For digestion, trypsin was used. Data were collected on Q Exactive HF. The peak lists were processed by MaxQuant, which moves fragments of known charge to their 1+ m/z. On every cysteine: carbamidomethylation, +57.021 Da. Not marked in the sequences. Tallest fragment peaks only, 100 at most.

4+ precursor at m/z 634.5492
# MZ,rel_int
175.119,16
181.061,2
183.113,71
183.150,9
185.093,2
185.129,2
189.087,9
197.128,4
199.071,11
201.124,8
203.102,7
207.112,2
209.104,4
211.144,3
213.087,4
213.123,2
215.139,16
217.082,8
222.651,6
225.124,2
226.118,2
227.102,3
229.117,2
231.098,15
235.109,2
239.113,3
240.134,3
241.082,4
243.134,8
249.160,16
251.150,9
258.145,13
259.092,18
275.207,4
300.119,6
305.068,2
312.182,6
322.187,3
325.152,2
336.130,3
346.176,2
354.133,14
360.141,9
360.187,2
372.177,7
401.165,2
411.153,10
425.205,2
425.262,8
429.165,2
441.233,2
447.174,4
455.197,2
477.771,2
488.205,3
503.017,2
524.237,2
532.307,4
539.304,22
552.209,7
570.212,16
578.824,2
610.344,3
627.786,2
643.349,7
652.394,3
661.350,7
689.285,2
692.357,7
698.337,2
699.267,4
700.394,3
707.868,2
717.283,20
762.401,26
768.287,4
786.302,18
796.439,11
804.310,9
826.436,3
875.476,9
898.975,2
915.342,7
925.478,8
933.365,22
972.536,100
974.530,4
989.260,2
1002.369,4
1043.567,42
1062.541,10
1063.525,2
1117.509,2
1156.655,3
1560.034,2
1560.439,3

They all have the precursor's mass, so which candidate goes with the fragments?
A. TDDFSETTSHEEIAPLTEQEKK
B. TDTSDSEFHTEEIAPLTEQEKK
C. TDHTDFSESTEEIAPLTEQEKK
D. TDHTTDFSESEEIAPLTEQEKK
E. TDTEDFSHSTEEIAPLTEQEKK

TDHTDFSESTEEIAPLTEQEKK, candidate C. Count of matched b and y ions: 12 for A, 12 for B, 17 for C, 14 for D and 14 for E.

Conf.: 99%
Interpreted peaks:
- 275.207: y2
- 532.307: y4
- 661.350: y5
- 762.401: y6
- 875.476: y7
- 972.536: y8
- 1043.567: y9
- 1156.655: y10
- 578.824: y10 2+
- 643.349: y11 2+
- 707.868: y12 2+
- 217.082: b2
- 455.197: b4
- 570.212: b5
- 717.283: b6
- 804.310: b7
- 933.365: b8
- 258.145: y4-NH3 2+
- 477.771: y8-H2O 2+
- 199.071: b2-H2O
- 336.130: b3-H2O
- 552.209: b5-H2O
- 699.267: b6-H2O
- 786.302: b7-H2O
- 915.342: b8-H2O
- 1002.369: b9-H2O
- 189.087: a2
- 689.285: a6
- 183.150: int PL-CO
- 185.129: int IA
- 197.128: int LT-H2O
- 203.102: int TE-CO
- 207.112: int FS-CO
- 211.144: int PL
- 213.087: int TE-H2O
- 215.139: int LT
- 225.124: int EI-H2O
- 231.098: int TE
- 235.109: int FS
- 239.113: int HT
- 241.082: int EE-H2O
- 243.134: int EI
- 259.092: int EE
- 360.141: int TEE
- 372.177: int EEI
- 441.233: int PLTE
- 447.174: int ESTE
- 698.337: int PLTEQE